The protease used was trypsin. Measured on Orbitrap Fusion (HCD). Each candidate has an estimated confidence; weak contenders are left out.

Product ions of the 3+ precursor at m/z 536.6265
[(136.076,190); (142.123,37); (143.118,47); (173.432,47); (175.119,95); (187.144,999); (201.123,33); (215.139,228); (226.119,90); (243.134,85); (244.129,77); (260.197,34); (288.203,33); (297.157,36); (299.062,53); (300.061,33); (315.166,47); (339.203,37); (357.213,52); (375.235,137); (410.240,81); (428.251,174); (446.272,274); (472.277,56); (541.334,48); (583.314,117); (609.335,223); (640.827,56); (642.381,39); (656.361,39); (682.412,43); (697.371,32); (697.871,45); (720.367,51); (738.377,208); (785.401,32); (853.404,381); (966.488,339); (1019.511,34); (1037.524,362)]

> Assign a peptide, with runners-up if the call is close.
TLLDKAIDEYASLR
How sure: very high

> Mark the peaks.
- y1, 175.119
- y2, 288.203
- y3, 375.235
- y4, 446.272
- y5, 609.335
- y6, 738.377
- y7, 853.404
- y8, 966.488
- y9, 1037.524
- y10^2+, 583.314
- y11^2+, 640.827
- y12^2+, 697.371
- b2, 215.139
- b6, 642.381
- y6-18, 720.367
- y9-18, 1019.511
- a2, 187.144
- internal SL, 201.123
- internal DK, 244.129
- internal DKA, 315.166
- internal LDK, 357.213
- internal LDKA, 428.251
- Y immonium, 136.076
- y12^2+ iso1, 697.871

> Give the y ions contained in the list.
y1, y2, y3, y4, y5, y6, y7, y8, y9, y10, y11 and y12.